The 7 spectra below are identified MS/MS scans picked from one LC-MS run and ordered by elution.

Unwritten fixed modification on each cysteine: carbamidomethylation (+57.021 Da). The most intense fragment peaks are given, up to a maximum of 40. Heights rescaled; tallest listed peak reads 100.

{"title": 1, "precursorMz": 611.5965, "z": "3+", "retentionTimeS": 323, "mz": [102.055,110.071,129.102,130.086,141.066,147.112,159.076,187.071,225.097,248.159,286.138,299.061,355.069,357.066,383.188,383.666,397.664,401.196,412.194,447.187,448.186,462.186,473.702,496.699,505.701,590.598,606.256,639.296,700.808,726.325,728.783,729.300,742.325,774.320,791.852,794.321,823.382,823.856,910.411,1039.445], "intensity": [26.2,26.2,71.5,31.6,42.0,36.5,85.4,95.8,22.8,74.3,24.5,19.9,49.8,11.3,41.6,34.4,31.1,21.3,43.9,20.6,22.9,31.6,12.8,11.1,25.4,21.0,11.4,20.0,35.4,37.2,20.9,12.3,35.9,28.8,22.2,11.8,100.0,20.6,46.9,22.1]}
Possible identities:
- GEVM(ox)HSHESPSFDETK, 99%
Annotated peaks:
mz,ion
147.112,y1
248.159,y2
639.296,y5
726.325,y6
823.382,y7
412.194,y7²⁺
910.411,y8
1039.445,y9
700.808,y12²⁺
774.320,y13²⁺
823.856,y14²⁺
187.071,b2
286.138,b3
794.321,b7
397.664,b7²⁺
462.186,b8²⁺
505.701,b9²⁺
129.102,y1-H2O
130.086,y1-NH3
742.325,y13-CH4SO²⁺
791.852,y14-CH4SO²⁺
496.699,b9-H2O²⁺
159.076,a2
225.097,internal-HS
447.187,internal-PSFD
102.055,E immonium
110.071,H immonium

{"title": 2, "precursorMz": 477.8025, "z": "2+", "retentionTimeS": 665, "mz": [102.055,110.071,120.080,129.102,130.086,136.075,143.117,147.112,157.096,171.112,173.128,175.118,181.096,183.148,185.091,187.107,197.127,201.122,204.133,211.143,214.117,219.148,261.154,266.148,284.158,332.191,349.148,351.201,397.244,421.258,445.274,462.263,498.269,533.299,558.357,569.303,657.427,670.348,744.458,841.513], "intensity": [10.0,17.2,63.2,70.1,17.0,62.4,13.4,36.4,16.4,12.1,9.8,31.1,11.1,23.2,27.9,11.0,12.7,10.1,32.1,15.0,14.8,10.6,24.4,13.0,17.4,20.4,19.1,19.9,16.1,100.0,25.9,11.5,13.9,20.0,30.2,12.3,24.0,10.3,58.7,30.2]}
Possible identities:
- IPSVLIANK, 99%
Annotated peaks:
mz,ion
147.112,y1
261.154,y2
332.191,y3
445.274,y4
558.357,y5
657.427,y6
744.458,y7
841.513,y8
421.258,y8²⁺
211.143,b2
397.244,b4
129.102,y1-H2O
130.086,y1-NH3
183.148,a2
157.096,internal-PS-CO
185.091,internal-PS
187.107,internal-SV
266.148,internal-PSV-H2O
284.158,internal-PSV

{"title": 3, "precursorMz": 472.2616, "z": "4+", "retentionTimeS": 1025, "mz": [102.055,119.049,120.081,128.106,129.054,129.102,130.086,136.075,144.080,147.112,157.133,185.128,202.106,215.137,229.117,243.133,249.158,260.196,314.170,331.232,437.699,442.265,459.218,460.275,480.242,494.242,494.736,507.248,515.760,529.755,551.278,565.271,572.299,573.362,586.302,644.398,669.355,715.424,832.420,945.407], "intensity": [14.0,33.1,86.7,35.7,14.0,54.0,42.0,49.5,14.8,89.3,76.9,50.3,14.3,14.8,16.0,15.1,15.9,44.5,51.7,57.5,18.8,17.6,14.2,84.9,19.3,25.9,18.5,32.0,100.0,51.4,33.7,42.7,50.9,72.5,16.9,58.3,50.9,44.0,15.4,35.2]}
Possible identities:
- SRDEKEEIALAALEALK, 99%
Annotated peaks:
mz,ion
147.112,y1
260.196,y2
331.232,y3
460.275,y4
573.362,y5
644.398,y6
715.424,y7
437.699,b7²⁺
494.242,b8²⁺
529.755,b9²⁺
586.302,b10²⁺
129.102,y1-H2O
130.086,y1-NH3
442.265,y4-H2O
314.170,internal-EIA
102.055,E immonium

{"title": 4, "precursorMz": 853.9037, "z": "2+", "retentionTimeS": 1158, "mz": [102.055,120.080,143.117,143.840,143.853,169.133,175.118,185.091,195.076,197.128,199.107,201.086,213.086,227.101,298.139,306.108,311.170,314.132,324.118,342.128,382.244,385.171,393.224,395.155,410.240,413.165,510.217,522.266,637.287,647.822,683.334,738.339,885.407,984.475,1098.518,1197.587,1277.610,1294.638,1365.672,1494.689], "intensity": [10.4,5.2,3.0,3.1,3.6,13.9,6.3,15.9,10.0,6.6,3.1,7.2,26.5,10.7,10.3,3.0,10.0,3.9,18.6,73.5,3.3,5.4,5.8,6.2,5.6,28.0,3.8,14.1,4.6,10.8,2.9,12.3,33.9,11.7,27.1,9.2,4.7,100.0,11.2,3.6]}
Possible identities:
- DPEAPVNVFTDEFAR, 99%
Annotated peaks:
mz,ion
175.118,y1
393.224,y3
522.266,y4
637.287,y5
738.339,y6
885.407,y7
984.475,y8
1098.518,y9
1197.587,y10
1294.638,y11
647.822,y11²⁺
1365.672,y12
683.334,y12²⁺
213.086,b2
342.128,b3
413.165,b4
510.217,b5
1277.610,y11-NH3
195.076,b2-H2O
324.118,b3-H2O
395.155,b4-H2O
185.091,a2
314.132,a3
385.171,a4
169.133,internal-PV-CO
197.128,internal-PV
199.107,internal-PE-CO
201.086,internal-EA
227.101,internal-PE
298.139,internal-PEA
311.170,internal-PVN
410.240,internal-PVNV
102.055,E immonium
120.080,F immonium

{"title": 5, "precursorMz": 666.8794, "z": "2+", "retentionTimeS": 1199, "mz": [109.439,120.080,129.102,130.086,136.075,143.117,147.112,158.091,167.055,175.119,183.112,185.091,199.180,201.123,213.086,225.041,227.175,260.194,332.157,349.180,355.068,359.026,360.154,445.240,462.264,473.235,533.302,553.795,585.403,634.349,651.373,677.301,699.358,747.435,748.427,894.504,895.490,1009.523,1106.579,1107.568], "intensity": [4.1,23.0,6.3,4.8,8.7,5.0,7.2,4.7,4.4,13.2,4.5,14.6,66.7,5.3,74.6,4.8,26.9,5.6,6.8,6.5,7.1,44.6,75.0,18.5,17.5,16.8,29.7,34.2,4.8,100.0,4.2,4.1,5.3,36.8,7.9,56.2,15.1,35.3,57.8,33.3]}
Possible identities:
- LLPDFITAISSR, 99%
Annotated peaks:
mz,ion
175.119,y1
349.180,y3
462.264,y4
533.302,y5
634.349,y6
747.435,y7
894.504,y8
1009.523,y9
1106.579,y10
553.795,y10²⁺
227.175,b2
158.091,y1-NH3
332.157,y3-NH3
445.240,y4-NH3
199.180,a2
183.112,internal-IS-H2O
185.091,internal-PD-CO
201.123,internal-IS
213.086,internal-PD
360.154,internal-PDF
473.235,internal-LPDF
120.080,F immonium

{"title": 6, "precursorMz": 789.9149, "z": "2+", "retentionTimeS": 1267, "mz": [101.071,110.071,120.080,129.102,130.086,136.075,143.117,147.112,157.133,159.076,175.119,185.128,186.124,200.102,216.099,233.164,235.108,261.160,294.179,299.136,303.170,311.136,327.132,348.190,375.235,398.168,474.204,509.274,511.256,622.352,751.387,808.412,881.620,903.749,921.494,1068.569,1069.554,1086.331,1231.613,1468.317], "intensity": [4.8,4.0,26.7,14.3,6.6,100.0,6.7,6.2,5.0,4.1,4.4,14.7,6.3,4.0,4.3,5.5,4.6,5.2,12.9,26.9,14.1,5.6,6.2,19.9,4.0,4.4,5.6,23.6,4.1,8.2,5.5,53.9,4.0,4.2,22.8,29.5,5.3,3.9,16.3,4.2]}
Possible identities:
- LAYYFLGEISQFK, 99%
Annotated peaks:
mz,ion
147.112,y1
294.179,y2
509.274,y4
622.352,y5
751.387,y6
808.412,y7
921.494,y8
1068.569,y9
1231.613,y10
185.128,b2
348.190,b3
511.256,b4
129.102,y1-H2O
130.086,y1-NH3
157.133,a2
216.099,internal-SQ
233.164,internal-FL-CO
235.108,internal-AY
261.160,internal-FL
299.136,internal-YY-CO
311.136,internal-YF
327.132,internal-YY
398.168,internal-AYY
101.071,Q immonium
120.080,F immonium
136.075,Y immonium

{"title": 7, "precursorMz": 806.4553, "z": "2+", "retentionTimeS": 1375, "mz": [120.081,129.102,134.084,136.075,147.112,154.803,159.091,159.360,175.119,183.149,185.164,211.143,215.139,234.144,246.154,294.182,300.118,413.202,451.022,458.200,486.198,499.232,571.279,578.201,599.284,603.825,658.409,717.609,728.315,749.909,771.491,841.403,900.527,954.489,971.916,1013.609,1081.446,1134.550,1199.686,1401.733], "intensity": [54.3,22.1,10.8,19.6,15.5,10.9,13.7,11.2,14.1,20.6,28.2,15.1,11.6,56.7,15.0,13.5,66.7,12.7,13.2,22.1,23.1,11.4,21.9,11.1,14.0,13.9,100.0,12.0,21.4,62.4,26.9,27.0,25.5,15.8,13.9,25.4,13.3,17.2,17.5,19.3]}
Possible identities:
- IPSDWLELPTILSK, 99%
Annotated peaks:
mz,ion
147.112,y1
234.144,y2
658.409,y6
771.491,y7
900.527,y8
1013.609,y9
1199.686,y10
1401.733,y12
749.909,y13²⁺
211.143,b2
413.202,b4
599.284,b5
841.403,b7
954.489,b8
129.102,y1-H2O
183.149,a2
571.279,a5
215.139,internal-TI
300.118,internal-PSD
486.198,internal-PSDW
159.091,W immonium

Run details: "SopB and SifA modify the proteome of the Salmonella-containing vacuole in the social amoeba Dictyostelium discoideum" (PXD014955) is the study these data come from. The study covers Dictyostelium discoideum and Salmonella enterica subsp. enterica serovar Typhimurium str. 14028S. Conditions of this sample: fraction: gel slice 3. The protease used was trypsin. Instrument: Q Exactive; fragmentation: HCD.